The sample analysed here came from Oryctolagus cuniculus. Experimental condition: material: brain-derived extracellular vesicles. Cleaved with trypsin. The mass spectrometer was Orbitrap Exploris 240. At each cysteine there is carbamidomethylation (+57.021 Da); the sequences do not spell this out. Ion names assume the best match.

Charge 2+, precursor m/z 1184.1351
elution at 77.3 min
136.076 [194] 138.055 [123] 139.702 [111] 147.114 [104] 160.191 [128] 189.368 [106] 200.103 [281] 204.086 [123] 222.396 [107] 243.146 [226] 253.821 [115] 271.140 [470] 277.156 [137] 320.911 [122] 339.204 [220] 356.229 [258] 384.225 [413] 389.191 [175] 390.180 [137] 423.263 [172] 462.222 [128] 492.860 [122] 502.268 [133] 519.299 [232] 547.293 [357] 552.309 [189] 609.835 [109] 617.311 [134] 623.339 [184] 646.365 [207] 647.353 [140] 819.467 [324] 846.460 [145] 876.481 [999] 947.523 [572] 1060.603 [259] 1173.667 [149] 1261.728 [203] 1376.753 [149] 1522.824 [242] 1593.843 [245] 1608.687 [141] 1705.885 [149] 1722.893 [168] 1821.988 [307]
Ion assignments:
136.076 imm(Y)
147.114 y1
200.103 b3
243.146 a4
271.140 b4
277.156 internal LY
339.204 internal LAGP
356.229 a5
384.225 b5
423.263 y3
547.293 b6
552.309 y4
623.339 y5
646.365 b7
819.467 y7
876.481 y8
947.523 y9
1060.603 y10
1173.667 y11
1522.824 y14
1593.843 y15
Assignment: AGAALYVQAFDSLLAGPVAEYLK (confidence 99%)
PTMs: none; Theoretical neutral mass: 2366.2522 Da; Precursor error: +1.5 ppm; Share of listed intensity explained: 64%; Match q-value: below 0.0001; Observed mass: 2366.256 Da